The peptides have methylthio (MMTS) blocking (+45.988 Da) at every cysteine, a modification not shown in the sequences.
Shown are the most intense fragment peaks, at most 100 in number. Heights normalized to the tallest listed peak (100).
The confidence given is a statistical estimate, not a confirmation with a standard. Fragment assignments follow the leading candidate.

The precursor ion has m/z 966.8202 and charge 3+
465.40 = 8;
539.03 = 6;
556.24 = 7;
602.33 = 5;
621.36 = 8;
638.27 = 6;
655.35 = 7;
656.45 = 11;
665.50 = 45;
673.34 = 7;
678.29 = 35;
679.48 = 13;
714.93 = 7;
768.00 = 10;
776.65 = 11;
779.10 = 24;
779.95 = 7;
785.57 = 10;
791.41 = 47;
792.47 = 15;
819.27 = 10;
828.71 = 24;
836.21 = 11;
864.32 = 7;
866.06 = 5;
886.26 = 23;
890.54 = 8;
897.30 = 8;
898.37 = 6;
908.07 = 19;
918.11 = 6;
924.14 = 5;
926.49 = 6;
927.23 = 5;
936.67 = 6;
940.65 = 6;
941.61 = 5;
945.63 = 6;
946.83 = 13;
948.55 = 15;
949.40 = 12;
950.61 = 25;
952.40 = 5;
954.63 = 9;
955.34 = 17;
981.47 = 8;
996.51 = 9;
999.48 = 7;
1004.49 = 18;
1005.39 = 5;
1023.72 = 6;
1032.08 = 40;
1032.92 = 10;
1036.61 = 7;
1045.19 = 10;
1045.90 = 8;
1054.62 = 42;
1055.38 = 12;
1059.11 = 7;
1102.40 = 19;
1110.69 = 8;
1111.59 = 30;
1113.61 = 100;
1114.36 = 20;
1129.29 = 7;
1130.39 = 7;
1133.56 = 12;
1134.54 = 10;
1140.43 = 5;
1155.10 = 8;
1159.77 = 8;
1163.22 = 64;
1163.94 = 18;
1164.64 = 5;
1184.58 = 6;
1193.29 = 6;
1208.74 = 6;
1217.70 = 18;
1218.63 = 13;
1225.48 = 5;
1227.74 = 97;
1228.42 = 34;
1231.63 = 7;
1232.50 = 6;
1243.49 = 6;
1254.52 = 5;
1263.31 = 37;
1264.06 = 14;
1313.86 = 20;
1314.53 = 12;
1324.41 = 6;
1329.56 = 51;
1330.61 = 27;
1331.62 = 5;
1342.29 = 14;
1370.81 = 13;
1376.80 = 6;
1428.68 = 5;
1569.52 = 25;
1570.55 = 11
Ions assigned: b6-H2O+ 556.24, y7+ 621.36, y14-H2O++ 656.45, y14++ 665.50, b7+ 673.34, y8+ 678.29, y8+ isotope 679.48, y15++ 714.93, y16++ 779.10, b14++ 785.57, y9+ 791.41, y9+ isotope 792.47, b8-NH3+ 819.27, y17++ 828.71, b8+ 836.21, y18++ 886.26, y10+ 890.54, y19++ 950.61, b9-H2O+ 981.47, b9+ 999.48, y11+ 1004.49, y11+ isotope 1005.39, y20++ 1032.08, b19++ 1054.62, y21++ 1113.61, y12+ 1133.56, y12+ isotope 1134.54, y22++ 1163.22, b23++ 1217.70, b11-H2O+ 1225.48, y23++ 1227.74, b11+ 1243.49, y24++ 1263.31, y25++ 1313.86, a12+ 1314.53, y14+ 1329.56, y14+ isotope 1330.61, y26++ 1370.81, b27++ 1376.80, y15+ 1428.68
Sequences that fit: {"ASNTAEVYYEDVKVPVENVLGGVGGGFK": 0.99}
Theoretical neutral mass: 2897.4447 Da
Mass error: -2.0 ppm
Backbone bonds with an ion: 21 of 27
Order taken from the database: A1-S2, P15-V16, G22-V23, G24-F27

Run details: This one is from Bemisia tabaci. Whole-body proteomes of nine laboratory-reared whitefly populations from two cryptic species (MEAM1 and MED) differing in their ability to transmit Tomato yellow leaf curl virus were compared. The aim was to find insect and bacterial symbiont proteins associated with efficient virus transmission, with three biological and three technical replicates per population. Adults ground in liquid nitrogen, TCA-acetone precipitation, urea solubilisation, DTT reduction, MMTS blocking, trypsin digestion, SPE desalting; nanoLC C18 on LTQ Orbitrap Velos, top-10 DDA, triplicate injections with blanks. Recorded for this sample: material: whole adult insects; medium: cotton seedlings. Proteins were proteolysed with trypsin. Tandem mass spectra were obtained on LTQ Orbitrap Velos. Fragment m/z values are accurate only to about 0.5.